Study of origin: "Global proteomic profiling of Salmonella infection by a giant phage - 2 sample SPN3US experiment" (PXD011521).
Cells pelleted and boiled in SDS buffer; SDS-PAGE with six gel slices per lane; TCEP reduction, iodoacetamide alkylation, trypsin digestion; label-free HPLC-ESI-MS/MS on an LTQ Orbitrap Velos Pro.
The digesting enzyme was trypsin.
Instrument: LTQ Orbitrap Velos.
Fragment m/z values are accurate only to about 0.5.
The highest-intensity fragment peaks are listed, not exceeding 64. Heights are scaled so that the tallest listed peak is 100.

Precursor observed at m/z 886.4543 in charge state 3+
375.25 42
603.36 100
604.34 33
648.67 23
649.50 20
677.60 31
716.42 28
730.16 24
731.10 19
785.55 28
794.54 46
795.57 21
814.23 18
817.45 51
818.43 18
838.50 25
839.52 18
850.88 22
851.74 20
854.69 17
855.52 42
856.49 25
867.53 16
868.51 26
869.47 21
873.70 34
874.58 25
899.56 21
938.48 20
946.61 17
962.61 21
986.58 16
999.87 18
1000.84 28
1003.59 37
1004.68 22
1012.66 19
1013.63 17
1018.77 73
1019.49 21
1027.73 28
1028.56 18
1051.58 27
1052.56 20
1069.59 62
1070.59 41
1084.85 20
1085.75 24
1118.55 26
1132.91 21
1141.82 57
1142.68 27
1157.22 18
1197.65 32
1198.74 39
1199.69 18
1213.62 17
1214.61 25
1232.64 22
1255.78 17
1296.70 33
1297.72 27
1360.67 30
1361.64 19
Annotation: 375.25 -> y3 | 603.36 -> y5 | 604.34 -> y5 isotope | 677.60 -> b13^2 | 716.42 -> y6 | 785.55 -> y15-H2O^2 | 794.54 -> y15^2 | 817.45 -> y7 | 818.43 -> y7 isotope | 850.88 -> y16^2 | 855.52 -> b8 | 856.49 -> b8 isotope | 938.48 -> b9-H2O | 946.61 -> y8 | 1003.59 -> y9 | 1004.68 -> y9 isotope | 1018.77 -> b20-H2O^2 | 1027.73 -> b20^2 | 1051.58 -> b10-H2O | 1069.59 -> b10 | 1070.59 -> b10 isotope | 1118.55 -> y10 | 1141.82 -> b22^2 | 1197.65 -> b11 | 1213.62 -> y23-H2O^2 | 1214.61 -> y11-H2O | 1232.64 -> y11 | 1255.78 -> b24^2 | 1296.70 -> b12 | 1297.72 -> b12 isotope | 1360.67 -> y13 | 1361.64 -> y13 isotope
Potential peptides:
- VLAQDNTLTIQVGANDGETIDIDLK at M+1 - leaning
Observed mass: 2656.341 Da (M+1 peak)